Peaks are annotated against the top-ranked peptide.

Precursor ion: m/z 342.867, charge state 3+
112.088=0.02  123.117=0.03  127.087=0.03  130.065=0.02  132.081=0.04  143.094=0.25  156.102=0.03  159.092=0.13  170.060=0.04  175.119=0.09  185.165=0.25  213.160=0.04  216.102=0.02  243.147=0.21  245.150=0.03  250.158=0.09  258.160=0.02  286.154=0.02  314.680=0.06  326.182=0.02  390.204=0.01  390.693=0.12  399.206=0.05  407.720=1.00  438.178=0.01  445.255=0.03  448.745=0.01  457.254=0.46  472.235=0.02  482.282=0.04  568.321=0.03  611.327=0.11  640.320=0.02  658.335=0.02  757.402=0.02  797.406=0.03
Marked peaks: y1 175.119 | y4^2 250.158 | y5^2 314.680 | y6^2 407.720 | y7^2 457.254 | b2 213.160 | y3-NH3 326.182 | y4-NH3 482.282 | y5-NH3 611.327 | y6-NH3 797.406 | y6-NH3^2 399.206 | y7-NH3^2 448.745 | a2 185.165 | int(VW-CO) 258.160 | int(VW) 286.154 | R-NH3 immonium 112.088 | W immonium 159.092
Match: LVWERPAR - 0.99
Modified residues: none
Monoisotopic mass: 1025.5770 Da
Share of listed intensity explained: 71%
From protein: Reticulophagy regulator 3 (RETREG3, Q86VR2)
Residues: 60-67
Species: Homo sapiens

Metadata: Taxonomy: Homo sapiens. The technique used to fragment the peptides was HCD.